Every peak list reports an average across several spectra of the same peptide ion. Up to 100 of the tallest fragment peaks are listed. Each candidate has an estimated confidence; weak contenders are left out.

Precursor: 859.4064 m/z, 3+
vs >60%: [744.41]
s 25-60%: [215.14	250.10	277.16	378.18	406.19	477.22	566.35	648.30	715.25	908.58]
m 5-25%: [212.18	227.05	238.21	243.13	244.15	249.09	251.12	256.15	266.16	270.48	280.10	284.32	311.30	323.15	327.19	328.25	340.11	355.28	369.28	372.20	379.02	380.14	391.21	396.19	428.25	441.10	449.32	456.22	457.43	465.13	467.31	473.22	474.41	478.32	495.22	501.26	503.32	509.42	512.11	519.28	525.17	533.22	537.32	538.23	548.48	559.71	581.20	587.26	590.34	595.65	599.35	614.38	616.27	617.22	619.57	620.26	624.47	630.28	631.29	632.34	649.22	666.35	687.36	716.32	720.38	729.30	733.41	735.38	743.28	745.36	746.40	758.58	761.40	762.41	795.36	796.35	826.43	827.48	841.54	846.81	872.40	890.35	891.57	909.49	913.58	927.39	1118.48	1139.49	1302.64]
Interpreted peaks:
| m/z | ion |
|---|---|
| 250.10 | y(2) +AC(+57.02) |
| 533.22 | y(5) +PSV |
| 590.34 | y(6) +G |
| 744.41 | y(8) +PG |
| 243.13 | b(2) +EI |
| 519.28 | b(4) +FE |
| 648.30 | b(5) +E |
| 761.40 | b(6) +L |
| 1302.64 | b(11) |
| 687.36 | b(12)++ +A |
| 372.20 | b(3)-H2O |
| 501.26 | b(4)-H2O |
| 215.14 | a(2) |
| 733.41 | a(6) |
| 649.22 | b(5) 13C |
| 745.36 | y(8) 13C |
| 762.41 | b(6) 13C |
First choice: EIFEELFPLPSAAEC(+57.02)VPGGPSVAC(+57.02)
How sure: 90%
Modifications: carbamidomethylation on C15 and carbamidomethylation on C24
Elemental formula: C115H174N26O37S2
Organism: Escherichia coli
Order taken from the database: E1-I2, F3-E4, F7-S11, A13-V16, P17-G18, P20-V22, A23-C24

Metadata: Organism: Escherichia coli. Fragmentation: HCD. Fragment masses are of low resolution, good to about 0.5 m/z.